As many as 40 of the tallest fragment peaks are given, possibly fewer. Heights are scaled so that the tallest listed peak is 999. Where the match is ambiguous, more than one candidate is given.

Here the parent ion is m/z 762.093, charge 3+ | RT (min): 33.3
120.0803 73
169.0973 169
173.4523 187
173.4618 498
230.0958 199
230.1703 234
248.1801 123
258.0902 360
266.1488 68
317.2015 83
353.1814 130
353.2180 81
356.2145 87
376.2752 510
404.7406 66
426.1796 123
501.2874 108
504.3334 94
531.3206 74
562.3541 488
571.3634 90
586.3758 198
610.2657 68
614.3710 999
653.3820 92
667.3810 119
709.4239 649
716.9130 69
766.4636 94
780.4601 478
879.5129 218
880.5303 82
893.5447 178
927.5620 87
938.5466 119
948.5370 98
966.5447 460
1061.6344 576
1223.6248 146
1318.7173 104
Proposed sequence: [TMT6plex]-SPSLPPASPC[Carbamidomethyl]PALAFWK[TMT6plex]
Confidence in the match: very high
Mods: a TMT 6/10/11-plex tag on the N-terminus, carbamidomethylation on C10 and a TMT 6/10/11-plex tag on K17; Molecular formula: C102[13C]8H168N22[15N]2O26S; Cleavages seen: 11 of 16; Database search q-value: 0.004; Protein: Protein MENT (MENT, Q9BUN1); Taxon: Homo sapiens
Peak identities:
120.0803 73 imm(F)
169.0973 169 PA internal
173.4523 187 ?
173.4618 498 ?
230.0958 199 PC[Carbamidomethyl]-CO internal
230.1703 234 whole tag
248.1801 123 ?
258.0902 360 PC[Carbamidomethyl] internal
266.1488 68 PPA internal
317.2015 83 b1
353.1814 130 PPAS internal
353.2180 81 PALA internal
356.2145 87 ?
376.2752 510 y1
404.7406 66 ?
426.1796 123 PC[Carbamidomethyl]PA internal
501.2874 108 b3
504.3334 94 ?
531.3206 74 y7(2+)
562.3541 488 y2
571.3634 90 ?
586.3758 198 a4
610.2657 68 PPASPC[Carbamidomethyl] internal
614.3710 999 b4
653.3820 92 ?
667.3810 119 ?
709.4239 649 y3
716.9130 69 ?
766.4636 94 ?
780.4601 478 y4
879.5129 218 b7
880.5303 82 ?
893.5447 178 y5
927.5620 87 ?
938.5466 119 a8
948.5370 98 b8-H2O
966.5447 460 b8
1061.6344 576 y7
1223.6248 146 b10
1318.7173 104 y9

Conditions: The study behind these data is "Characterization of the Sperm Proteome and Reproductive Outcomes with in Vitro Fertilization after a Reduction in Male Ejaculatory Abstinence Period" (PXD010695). Sampled organism(s): Homo sapiens. Sample conditions: material: sperm from semen; clinical group: normal. The sample was digested using trypsin. Fragment spectra were generated by HCD and measured on Orbitrap Fusion.